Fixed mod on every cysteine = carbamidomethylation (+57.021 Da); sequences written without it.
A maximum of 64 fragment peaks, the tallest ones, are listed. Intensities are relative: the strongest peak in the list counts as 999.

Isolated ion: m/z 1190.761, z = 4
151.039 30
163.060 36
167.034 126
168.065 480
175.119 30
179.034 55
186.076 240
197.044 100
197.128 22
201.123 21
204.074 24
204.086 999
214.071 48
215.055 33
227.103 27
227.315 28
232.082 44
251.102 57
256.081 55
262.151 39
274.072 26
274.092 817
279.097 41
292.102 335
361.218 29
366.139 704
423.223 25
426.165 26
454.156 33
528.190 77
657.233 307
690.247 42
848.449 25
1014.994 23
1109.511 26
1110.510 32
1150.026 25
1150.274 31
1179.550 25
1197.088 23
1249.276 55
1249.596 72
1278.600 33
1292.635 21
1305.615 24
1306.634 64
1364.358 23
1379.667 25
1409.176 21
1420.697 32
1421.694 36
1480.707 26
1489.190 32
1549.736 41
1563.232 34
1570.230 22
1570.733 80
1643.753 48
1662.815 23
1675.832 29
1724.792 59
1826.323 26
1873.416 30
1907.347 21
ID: MLN(+2350.83)TSSLLEQLNEQFNWVSR
Confidence: 90%
Competing matches: none in contention
Theoretical neutral mass: 4759.0098 Da
Share of listed intensity explained: 74%
Bonds covered: 8 of 19
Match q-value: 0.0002
Residues whose order the peaks leave open: M1-L7, N12-W17
Peaks accounted for: oxonium HexNAc-2H2O = 168.065, y(1) = 175.119, oxonium HexNAc-H2O = 186.076, internal SL = 201.123, oxonium HexNAc = 204.086, y(2) = 262.151, oxonium NeuAc-H2O = 274.092, oxonium NeuAc = 292.102, y(3) = 361.218, oxonium HexHexNAc = 366.139, oxonium Hex2HexNAc = 528.190, oxonium HexHexNAcNeuAc = 657.233, y(9) = 1179.550, y(10) = 1292.635, Y1²⁺ = 1306.634, Y1+Fuc²⁺ = 1379.667, y(11) = 1420.697, y(11) isotope = 1421.694, Y3²⁺ = 1489.190, y(12) = 1549.736, Y4²⁺ = 1570.230, Y4²⁺ isotope = 1570.733, y(13) = 1662.815

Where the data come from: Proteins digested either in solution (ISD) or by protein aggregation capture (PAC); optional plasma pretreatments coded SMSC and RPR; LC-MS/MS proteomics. Recorded for this sample: material: plasma. The digestion used trypsin. The method of fragmentation was HCD.